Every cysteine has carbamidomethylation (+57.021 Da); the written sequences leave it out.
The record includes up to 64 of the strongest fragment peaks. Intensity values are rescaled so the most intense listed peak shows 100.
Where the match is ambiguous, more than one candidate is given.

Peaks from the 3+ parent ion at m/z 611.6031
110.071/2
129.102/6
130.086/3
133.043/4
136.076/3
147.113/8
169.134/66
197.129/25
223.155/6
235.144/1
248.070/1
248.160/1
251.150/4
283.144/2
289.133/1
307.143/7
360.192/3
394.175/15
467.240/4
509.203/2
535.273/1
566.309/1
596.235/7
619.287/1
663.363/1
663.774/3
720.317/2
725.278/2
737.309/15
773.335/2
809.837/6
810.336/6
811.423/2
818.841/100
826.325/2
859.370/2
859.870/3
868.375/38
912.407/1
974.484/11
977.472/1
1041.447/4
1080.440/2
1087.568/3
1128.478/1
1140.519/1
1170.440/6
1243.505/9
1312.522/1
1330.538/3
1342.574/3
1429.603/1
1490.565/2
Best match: PVYFRPSCTESDSCK, secure, 99%
Modified residues: only the fixed ones
Chemical formula: C77H117N21O27S2
Error: +0.3 ppm
Protein's organism: Homo sapiens
Measured neutral mass: 1831.787 Da
Residues the ladder does not order: P6-C8
Annotation:
y(1)-H2O	129.102
y(1)-NH3	130.086
Imm-C(cam)	133.043
Imm-Y	136.076
y(1)	147.113
a(2)	169.134
b(2)	197.129
internal-SC	248.070
y(2)-H2O	289.133
y(2)	307.143
b(3)	360.192
y(3)	394.175
internal-YFR	467.240
y(4)	509.203
internal-VYFR	566.309
y(5)	596.235
b(10) 2+	619.287
b(5)	663.363
y(11) 2+	663.774
b(12) 2+	720.317
y(6)	725.278
y(12) 2+	737.309
y(13)-H2O 2+	809.837
y(13)-H2O 2+ isotope	810.336
y(13) 2+	818.841
y(7)	826.325
y(14)-H2O 2+	859.370
y(14)-H2O 2+ isotope	859.870
y(14) 2+	868.375
y(10)	1170.440

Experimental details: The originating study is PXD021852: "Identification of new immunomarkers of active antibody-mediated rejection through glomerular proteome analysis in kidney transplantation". organism=Homo sapiens. The sample: material: laser-microdissected glomeruli from FFPE kidney allograft biopsy. Protease: trypsin. The experiment used Orbitrap Fusion Lumos as its mass spectrometer.